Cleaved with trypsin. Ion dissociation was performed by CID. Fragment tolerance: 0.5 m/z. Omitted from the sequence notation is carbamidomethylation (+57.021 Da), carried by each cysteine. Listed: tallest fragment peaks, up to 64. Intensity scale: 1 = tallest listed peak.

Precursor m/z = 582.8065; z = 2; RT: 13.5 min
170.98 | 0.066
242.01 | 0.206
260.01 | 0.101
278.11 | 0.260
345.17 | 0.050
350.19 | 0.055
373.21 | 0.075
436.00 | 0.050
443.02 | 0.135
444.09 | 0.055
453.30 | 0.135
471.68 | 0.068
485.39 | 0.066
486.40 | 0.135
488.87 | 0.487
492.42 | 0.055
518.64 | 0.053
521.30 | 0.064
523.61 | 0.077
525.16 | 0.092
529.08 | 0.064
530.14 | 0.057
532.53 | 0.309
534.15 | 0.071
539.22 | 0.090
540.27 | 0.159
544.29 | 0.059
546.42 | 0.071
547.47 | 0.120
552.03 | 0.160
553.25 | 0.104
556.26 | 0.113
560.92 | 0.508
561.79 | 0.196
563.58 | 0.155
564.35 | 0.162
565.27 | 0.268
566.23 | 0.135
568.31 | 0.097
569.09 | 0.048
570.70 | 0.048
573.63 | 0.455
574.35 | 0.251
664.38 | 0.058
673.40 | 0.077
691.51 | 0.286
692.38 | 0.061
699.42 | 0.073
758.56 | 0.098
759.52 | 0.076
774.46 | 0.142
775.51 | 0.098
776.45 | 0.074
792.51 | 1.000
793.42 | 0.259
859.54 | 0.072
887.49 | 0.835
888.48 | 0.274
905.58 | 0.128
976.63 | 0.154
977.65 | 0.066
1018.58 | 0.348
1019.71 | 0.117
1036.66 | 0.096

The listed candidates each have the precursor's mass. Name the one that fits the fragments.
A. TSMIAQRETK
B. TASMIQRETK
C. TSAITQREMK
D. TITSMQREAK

C, that is, TSAITQREMK. Series b and y, matched ions: 4 for A, 6 for B, 15 for C and 3 for D.

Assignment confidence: 99%
What each peak is: {"242.01": "b(3)-18", "278.11": "y(2)", "345.17": "a(4)", "373.21": "b(4)", "453.30": "y(7)^2", "488.87": "y(8)^2", "532.53": "y(9)^2", "546.42": "y(4)-17", "563.58": "y(4)", "573.63": "precursor-18^2", "673.40": "y(5)-18", "691.51": "y(5)", "692.38": "y(5)+i", "758.56": "b(7)", "774.46": "y(6)-18", "792.51": "y(6)", "793.42": "y(6)+i", "859.54": "a(8)", "887.49": "b(8)", "888.48": "b(8)+i", "905.58": "y(7)", "976.63": "y(8)", "977.65": "y(8)+i", "1018.58": "b(9)", "1019.71": "b(9)+i"}